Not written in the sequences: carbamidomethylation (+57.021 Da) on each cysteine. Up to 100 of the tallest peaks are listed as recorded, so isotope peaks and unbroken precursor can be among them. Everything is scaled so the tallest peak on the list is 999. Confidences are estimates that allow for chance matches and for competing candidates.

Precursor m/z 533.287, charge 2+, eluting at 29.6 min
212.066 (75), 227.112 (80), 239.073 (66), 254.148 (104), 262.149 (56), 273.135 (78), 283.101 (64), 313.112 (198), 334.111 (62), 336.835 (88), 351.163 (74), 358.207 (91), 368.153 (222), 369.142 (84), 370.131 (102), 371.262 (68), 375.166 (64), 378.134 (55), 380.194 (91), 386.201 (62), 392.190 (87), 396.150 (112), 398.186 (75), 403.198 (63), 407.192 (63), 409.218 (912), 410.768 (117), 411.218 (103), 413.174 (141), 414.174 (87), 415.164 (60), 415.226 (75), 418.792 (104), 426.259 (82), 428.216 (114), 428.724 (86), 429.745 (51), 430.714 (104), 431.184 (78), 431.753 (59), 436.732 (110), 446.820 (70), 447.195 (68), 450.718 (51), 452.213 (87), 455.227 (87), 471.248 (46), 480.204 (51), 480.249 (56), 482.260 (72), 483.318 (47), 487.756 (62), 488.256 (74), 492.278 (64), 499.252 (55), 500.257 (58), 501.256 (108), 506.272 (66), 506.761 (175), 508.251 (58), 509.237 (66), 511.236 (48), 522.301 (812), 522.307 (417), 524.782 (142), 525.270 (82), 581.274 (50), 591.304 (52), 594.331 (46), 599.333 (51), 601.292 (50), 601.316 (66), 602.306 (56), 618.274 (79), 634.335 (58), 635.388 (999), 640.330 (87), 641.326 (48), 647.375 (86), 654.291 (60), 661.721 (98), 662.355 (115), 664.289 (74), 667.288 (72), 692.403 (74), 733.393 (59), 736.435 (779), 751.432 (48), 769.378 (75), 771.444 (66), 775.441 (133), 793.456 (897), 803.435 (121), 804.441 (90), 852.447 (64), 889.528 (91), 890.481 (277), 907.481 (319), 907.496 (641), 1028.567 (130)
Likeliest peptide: GTNGTLIFSR - confident, 99%
PTMs: none
Bond coverage: 7 of 9
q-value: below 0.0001
Source protein: 3-oxoacyl-[acyl-carrier-protein] synthase 1 (CCNA_03835, A0A0H3CCM3)
Location: 393-402
Organism: Caulobacter vibrioides
Neutral mass: 1064.559 Da
Marked peaks: 262.149 y2, 409.218 y3, 522.301 y4, 635.388 y5, 736.435 y6, 793.456 y7, 907.496 y8, 431.184 b5, 392.190 y3-NH3, 775.441 y7-H2O, 890.481 y8-NH3, 313.112 b4-NH3, 413.174 b5-H2O, 640.330 b7-NH3, 524.782 parent-NH3²⁺, 386.201 internal NGTL

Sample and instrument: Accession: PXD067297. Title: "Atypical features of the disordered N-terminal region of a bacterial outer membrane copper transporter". Source species: Caulobacter vibrioides NA1000. Digestion of the proteins employed trypsin. Data acquired on timsTOF Pro.